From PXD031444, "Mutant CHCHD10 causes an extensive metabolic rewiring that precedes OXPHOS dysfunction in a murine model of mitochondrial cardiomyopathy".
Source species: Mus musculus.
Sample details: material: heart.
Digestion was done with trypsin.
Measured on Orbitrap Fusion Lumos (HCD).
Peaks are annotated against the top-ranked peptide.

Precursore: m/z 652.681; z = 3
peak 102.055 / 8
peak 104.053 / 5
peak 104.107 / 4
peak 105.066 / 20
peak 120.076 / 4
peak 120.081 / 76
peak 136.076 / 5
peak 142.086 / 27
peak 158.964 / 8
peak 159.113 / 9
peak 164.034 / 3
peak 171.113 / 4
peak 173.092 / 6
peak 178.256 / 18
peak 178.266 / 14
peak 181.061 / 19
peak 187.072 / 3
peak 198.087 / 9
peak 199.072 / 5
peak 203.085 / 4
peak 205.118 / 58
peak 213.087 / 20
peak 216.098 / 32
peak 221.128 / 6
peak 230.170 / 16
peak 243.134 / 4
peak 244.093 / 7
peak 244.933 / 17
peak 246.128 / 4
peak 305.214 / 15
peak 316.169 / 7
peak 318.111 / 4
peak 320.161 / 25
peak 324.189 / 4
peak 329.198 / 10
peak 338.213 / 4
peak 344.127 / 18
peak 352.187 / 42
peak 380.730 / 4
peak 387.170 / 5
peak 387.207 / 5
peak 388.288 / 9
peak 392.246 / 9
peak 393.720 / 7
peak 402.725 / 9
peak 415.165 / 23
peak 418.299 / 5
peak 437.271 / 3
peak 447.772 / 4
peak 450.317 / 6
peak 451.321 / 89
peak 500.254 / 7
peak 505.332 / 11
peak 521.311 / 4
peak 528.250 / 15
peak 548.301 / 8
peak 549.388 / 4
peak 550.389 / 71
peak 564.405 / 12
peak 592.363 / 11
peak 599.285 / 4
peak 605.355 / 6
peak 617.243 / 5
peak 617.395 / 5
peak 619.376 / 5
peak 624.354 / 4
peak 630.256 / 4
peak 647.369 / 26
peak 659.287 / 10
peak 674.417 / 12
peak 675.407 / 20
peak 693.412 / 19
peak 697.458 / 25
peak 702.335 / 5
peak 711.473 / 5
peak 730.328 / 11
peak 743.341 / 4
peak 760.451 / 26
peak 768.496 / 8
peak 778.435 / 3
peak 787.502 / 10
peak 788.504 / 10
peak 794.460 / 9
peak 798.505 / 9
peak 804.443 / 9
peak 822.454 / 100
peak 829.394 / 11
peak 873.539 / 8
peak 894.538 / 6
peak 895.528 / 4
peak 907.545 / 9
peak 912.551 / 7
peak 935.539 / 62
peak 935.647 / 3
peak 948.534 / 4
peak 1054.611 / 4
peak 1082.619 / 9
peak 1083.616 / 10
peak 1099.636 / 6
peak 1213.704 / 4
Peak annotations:
451.321: y1 +K[+304.2071]
550.389: y2 +V
697.458: y3 +F
798.505: y4 +T
912.551: y5 +N
1213.704: y8 +MAV
216.098: b2 +SQ
630.256: b6
743.341: b7 +I
894.538: y5-18
895.528: y5-17
447.772: y5-18^2+
198.087: b2-18
199.072: b2-17
316.169: MAI internal
318.111: DMA internal
344.127: PDM internal
387.207: AIMA internal
415.165: PDMA internal
528.250: PDMAI internal
659.287: PDMAIM internal
104.053: immonium M
120.081: immonium F
305.214: cleaved tag
Assignment: SQPDMAIMAVNTFVK[+304.2071]
Certainty: confident, 99%
Runners-up: none in contention
Mods: a TMTpro tag on K15
Monoisotopic mass: 1955.0181 Da
Backbone bonds with an ion: 8 of 14
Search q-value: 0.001
Species: Mus musculus
Neutral mass: 1955.021 Da
Stretches of unproven order: S1-Q2, P3-A6, M8-V10